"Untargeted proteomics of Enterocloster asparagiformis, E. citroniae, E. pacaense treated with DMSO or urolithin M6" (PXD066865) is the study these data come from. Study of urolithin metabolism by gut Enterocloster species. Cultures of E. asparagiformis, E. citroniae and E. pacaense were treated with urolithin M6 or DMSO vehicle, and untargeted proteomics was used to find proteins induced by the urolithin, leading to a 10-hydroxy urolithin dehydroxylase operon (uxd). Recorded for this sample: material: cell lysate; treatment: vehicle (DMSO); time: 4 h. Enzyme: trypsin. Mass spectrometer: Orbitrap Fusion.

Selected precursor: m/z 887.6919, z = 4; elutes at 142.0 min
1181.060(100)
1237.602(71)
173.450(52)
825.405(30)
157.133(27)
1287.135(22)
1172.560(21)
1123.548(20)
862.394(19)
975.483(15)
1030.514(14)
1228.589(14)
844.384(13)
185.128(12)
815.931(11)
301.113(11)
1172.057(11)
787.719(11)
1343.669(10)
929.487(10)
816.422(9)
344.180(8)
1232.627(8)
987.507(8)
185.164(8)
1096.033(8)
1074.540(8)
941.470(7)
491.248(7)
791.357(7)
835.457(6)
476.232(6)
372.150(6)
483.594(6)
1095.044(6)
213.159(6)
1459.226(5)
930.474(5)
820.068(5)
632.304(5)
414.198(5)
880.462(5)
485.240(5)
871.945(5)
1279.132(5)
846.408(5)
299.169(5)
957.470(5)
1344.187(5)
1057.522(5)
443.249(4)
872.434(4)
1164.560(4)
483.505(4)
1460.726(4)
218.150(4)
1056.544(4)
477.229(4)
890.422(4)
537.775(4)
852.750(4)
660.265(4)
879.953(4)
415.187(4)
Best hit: AINDAFTEIVIN(+0.98)GESDVQGILDKYHNTIEEAK [near certain]
PTMs: deamidation on N12
Molecular formula: C155H243N39O56
Mass error: +0.5 ppm
Matched intensity: 75%
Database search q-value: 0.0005
Neutral mass: 3546.738 Da
Order not shown by the fragments: A1-I2, T7-E8, S15-D16, G19-I20, L21-D22, K23-Y24, H25-I28, A31-K32
Labelled peaks:
1181.060	y21^2
1237.602	y22^2
825.405	y22^3
157.133	a2
1287.135	y23^2
1172.560	y21-17^2
1123.548	y20^2
862.394	b8
975.483	b9
1030.514	y18^2
1228.589	y22-18^2
844.384	b8-18
185.128	b2
815.931	y14^2
301.113	int(NDA)
1172.057	y21-18^2
787.719	y21^3
1343.669	y24^2
929.487	y16^2
344.180	int(TEI)
1232.627	y10
185.164	int(IV-28)
1074.540	b10
941.470	y8
491.248	int(FTEI)
476.232	y4
1095.044	y19^2
213.159	int(IV)
632.304	b6
414.198	b4
485.240	b5
299.169	b3
957.470	b9-18
1057.522	b10-17
443.249	int(TEIV)
1460.726	y12
218.150	y2
1056.544	b10-18
879.953	y15^2